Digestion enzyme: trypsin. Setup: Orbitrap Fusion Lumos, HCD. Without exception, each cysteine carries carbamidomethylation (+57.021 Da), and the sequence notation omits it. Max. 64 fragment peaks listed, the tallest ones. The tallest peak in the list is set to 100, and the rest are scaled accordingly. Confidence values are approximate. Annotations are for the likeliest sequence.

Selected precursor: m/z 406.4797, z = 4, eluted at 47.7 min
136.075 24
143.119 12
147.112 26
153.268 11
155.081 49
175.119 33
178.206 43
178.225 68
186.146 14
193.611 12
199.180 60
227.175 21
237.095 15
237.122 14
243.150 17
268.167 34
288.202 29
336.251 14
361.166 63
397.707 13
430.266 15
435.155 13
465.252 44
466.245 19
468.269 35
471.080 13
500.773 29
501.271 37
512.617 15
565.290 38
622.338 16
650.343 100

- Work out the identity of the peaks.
  155.081 internal-PG; 175.119 y(1); 199.180 a(2); 227.175 b(2); 243.150 y(4)^2; 268.167 internal-LPG; 465.252 y(7)^2; 466.245 y(12)^3; 468.269 y(4)-17; 500.773 y(8)^2; 565.290 y(9)^2; 650.343 y(11)^2

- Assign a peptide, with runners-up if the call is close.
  {"LLPGLEADSK(+114.04)PGRR": 0.99}

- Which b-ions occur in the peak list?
  b2.

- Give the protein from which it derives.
  Dynein axonemal assembly factor 5 (DNAAF5, Q86Y56), residues 34 to 47.

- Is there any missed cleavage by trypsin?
  It contains 1, located after R13.

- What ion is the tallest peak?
  That's y(11)^2 at m/z 650.343, in other words the last 11 residues (GLEADSKPGRR), charge 2+.